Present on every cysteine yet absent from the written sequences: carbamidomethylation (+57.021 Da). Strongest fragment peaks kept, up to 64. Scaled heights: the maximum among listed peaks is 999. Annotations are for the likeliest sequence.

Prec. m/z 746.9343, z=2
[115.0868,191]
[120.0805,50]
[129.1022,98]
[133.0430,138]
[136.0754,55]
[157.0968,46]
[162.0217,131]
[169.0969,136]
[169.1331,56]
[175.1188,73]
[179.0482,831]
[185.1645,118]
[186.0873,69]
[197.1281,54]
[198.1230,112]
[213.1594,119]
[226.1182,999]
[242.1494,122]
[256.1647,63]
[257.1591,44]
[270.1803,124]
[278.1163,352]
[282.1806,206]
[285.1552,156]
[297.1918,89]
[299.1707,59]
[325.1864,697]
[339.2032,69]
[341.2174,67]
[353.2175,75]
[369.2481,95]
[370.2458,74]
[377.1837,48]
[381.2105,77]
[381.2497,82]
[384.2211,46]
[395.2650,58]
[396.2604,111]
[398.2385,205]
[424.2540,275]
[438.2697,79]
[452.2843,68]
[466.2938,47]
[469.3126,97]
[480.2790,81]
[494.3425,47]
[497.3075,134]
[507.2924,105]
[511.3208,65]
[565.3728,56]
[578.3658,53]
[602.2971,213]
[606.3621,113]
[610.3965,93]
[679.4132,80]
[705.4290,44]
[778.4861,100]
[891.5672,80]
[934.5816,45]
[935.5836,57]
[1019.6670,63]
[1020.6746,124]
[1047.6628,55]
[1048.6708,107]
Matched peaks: 133.0430 is immonium C(cam); 179.0482 is y1; 185.1645 is a2; 213.1594 is b2; 270.1803 is int GVL; 278.1163 is y2; 282.1806 is int LPA; 285.1552 is int QGV; 299.1707 is int LQG; 325.1864 is int PQV; 339.2032 is int LPQ; 341.2174 is b3; 370.2458 is a4; 377.1837 is y3; 381.2105 is b4-NH3; 381.2497 is int VLPA; 395.2650 is int LPAL; 398.2385 is b4; 424.2540 is int PQVV; 438.2697 is int LPQV; 469.3126 is a5; 480.2790 is b5-NH3; 497.3075 is b5; 507.2924 is int PALPQ; 602.2971 is y5; 606.3621 is int PALPQV; 610.3965 is b6; 778.4861 is b8; 891.5672 is b9
Top hit: VLQGVLPALPQVVC (very strong, 99%)
Precursor mass error: +3.8 ppm
Share of listed intensity explained: 57%
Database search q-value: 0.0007
Termini: one end was not made by the enzyme
Order not fixed by the main ion series: V1-L2, P7-A8, P10-Q11

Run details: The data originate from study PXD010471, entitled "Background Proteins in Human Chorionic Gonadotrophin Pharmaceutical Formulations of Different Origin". Material from Homo sapiens was analysed. The proteins had been digested by trypsin. Setup: Q Exactive, HCD.